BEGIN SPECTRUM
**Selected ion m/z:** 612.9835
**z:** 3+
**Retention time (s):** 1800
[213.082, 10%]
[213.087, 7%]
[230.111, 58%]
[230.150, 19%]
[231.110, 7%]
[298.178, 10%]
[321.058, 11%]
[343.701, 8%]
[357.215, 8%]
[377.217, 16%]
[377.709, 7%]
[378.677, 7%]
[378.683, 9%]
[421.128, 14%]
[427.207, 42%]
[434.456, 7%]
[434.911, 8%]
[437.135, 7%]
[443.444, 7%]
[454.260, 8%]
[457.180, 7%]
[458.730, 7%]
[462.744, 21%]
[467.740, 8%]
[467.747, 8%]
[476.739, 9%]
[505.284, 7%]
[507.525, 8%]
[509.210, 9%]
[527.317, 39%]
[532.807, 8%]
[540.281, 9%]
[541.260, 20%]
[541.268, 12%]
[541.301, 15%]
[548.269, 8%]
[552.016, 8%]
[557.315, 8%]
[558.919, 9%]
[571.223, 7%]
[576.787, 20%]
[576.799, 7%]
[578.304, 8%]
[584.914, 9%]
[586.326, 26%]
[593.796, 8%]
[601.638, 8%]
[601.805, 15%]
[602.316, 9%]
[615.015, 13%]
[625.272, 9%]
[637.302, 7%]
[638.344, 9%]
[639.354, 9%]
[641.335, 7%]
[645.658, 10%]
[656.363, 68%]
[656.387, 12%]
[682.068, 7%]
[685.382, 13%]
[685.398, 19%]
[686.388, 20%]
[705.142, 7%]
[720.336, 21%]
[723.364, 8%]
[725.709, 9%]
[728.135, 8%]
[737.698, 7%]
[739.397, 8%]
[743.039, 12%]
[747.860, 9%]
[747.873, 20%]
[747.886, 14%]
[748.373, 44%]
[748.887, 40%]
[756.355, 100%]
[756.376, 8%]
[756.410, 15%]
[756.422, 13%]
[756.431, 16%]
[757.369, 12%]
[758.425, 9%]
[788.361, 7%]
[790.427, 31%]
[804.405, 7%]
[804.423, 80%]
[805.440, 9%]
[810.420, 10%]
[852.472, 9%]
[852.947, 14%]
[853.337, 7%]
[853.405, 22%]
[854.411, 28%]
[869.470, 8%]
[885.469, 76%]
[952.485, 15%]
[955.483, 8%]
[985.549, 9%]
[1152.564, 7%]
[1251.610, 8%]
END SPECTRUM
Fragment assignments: 213.087: y2-NH3; 230.111: y2; 230.150: b2; 357.215: internal KDI; 377.217: b3; 378.683: b6++; 427.207: b7++; 467.740: b8-H2O++; 476.739: b8++; 540.281: b4; 541.260: b9++; 541.301: y10++; 576.787: b10++; 586.326: y5; 641.335: b5; 685.382: y6; 739.397: y7-NH3; 747.873: b13++; 756.355: b6; 756.422: y7; 804.405: y14++; 804.423: b14++; 852.947: b15++; 853.405: b7; 885.469: y8; 952.485: b8; 1152.564: b10; 1251.610: b11
Suggested sequence: TKFYTDPVEAVKDIPN [confident, 99%]
Mods: none
Chemical formula: C84H129N19O27
Error: -1.0 ppm
Share of listed intensity explained: 42%
From protein: Succinyl-CoA:3-ketoacid coenzyme A transferase 1, mitochondrial (Oxct1, Q9D0K2)
Observed mass: 1835.929 Da
Order taken from the database: T1-K2, K12-D13

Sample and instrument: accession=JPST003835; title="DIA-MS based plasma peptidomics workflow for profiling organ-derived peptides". The sample derives from Mus musculus. The sample: material: kidney; extract: endogenous peptide extract. The peptides were measured without protease digestion. Data acquired on timsTOF HT.